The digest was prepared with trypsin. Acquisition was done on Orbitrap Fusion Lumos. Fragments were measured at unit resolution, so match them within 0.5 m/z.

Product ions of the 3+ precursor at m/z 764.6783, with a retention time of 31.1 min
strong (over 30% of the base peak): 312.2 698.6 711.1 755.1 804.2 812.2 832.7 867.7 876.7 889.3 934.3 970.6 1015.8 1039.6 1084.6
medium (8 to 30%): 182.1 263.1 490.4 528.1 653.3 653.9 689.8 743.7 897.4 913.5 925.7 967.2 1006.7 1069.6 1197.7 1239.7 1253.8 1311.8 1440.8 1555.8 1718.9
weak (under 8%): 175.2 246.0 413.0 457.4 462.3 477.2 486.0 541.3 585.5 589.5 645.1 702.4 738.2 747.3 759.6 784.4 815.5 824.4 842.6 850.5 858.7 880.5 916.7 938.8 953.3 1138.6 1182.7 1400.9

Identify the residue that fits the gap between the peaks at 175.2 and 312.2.
The two peaks differ by 137.0; this matches histidine (H), residue mass 137.1.

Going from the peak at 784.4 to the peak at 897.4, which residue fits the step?
The gap amounts to 113.0; the matching residue is leucine or isoleucine (L/I) at residue mass 113.1.

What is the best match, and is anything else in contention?
DM(+15.99)YDENLPEDTVSAIRDHR, probability 99%

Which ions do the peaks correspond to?
175.2 y(1)
263.1 b(2)
312.2 y(2)
477.2 y(8)(2+)
528.1 y(9)(2+)
541.3 b(4)
585.5 y(10)(2+)
689.8 y(12)-NH3(2+) or y(12)-H2O(2+)
698.6 y(12)(2+)
711.1 b(12)-H2O(2+)
755.1 y(13)(2+)
784.4 b(6)
812.2 y(14)(2+)
876.7 y(15)(2+)
897.4 b(7)
934.3 y(16)(2+)
953.3 y(8)
1006.7 y(17)-H2O(2+)
1015.8 y(17)(2+)

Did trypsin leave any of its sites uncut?
Count: 1. Location: after R16.

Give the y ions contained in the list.
y1, y2, y8, y9, y10, y12, y13, y14, y15, y16 and y17.

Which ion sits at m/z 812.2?
The peak at m/z 812.2 comes from y(14)(2+), that is, the last 14 residues (NLPEDTVSAIRDHR), charge 2+.